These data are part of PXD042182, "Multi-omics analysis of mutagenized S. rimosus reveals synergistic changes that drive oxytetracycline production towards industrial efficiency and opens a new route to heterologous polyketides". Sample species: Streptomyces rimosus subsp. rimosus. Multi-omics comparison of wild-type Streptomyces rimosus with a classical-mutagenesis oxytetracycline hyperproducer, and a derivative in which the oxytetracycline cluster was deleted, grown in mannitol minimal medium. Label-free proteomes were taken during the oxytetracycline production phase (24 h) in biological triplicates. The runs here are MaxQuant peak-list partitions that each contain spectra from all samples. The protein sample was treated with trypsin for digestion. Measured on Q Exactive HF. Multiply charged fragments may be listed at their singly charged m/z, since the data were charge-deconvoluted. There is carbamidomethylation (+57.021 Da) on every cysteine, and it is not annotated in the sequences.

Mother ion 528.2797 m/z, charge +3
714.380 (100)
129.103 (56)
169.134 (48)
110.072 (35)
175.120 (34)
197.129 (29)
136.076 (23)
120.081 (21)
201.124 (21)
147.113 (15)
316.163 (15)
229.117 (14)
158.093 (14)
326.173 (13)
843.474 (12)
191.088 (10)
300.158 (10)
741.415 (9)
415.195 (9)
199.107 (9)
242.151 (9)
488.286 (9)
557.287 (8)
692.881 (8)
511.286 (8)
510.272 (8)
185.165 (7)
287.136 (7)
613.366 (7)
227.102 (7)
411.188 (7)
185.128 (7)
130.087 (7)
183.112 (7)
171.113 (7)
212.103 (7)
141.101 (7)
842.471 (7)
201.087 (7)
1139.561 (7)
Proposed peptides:
1. LQSGDIDLALHCLK [strong]
PTMs: only the fixed ones
Bonds covered: 4 of 13
Protein match: Hydroxymethylbilane synthase (hemC2, A0ABY3YX83)
Organism: Streptomyces rimosus
Neutral mass: 1581.817 Da
Stretches of unproven order: L1-Q2, S3-L8, A9-L10, H11-L13
Assignments:
ion	m/z
immonium H	110.072
y1-H2O+	129.103
y1-NH3+	130.087
y1+	147.113
b2+	242.151
y4+	557.287
y6+	741.415